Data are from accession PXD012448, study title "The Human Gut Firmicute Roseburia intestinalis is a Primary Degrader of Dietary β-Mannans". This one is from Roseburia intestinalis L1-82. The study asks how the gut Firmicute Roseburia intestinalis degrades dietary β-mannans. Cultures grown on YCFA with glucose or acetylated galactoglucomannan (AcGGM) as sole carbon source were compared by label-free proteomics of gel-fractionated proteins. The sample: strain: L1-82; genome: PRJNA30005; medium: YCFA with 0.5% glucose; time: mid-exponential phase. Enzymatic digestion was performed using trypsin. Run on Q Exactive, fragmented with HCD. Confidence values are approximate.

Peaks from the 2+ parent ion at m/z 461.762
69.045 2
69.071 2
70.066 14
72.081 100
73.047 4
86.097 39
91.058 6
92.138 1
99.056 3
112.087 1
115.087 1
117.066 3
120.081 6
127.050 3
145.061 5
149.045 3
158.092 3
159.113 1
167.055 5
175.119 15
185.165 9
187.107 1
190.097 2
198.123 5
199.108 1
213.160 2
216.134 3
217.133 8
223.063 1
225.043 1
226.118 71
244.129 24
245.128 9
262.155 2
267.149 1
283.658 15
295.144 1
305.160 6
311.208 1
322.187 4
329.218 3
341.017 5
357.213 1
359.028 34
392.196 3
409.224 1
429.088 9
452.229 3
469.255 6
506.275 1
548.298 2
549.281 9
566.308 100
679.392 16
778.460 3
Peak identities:
175.119: y1 +R
322.187: y2 +F
469.255: y3 +F
566.308: y4 +P
283.658: y4^2+
679.392: y5 +I
778.460: y6 +V
145.061: b2 +GS
244.129: b3 +V
357.213: b4 +I
158.092: y1-17
305.160: y2-17
452.229: y3-17
548.298: y4-18
549.281: y4-17
127.050: b2-18
226.118: b3-18
117.066: a2
216.134: a3
329.218: a4
159.113: int(SV-28)
185.165: int(VI-28)
187.107: int(SV)
213.160: int(VI)
217.133: int(PF-28)
245.128: int(PF)
267.149: int(FF-28)
295.144: int(FF)
392.196: int(PFF)
70.066: imm(P)
72.081: imm(V)
86.097: imm(L/I)
112.087: imm(R-17)
120.081: imm(F)
Leading candidate: GSVIPFFR (0.99)
Mods: none
Elemental formula: C45H67N11O10
Theoretical neutral mass: 921.5072 Da
Explained intensity: 84%
Backbone bonds with an ion: 6 of 7
Protein: UDP-N-acetylglucosamine 4,6-dehydratase (pseB, C7GBG7)
Location: 175-182
Taxon: Roseburia intestinalis
Stretches of unproven order: G1-S2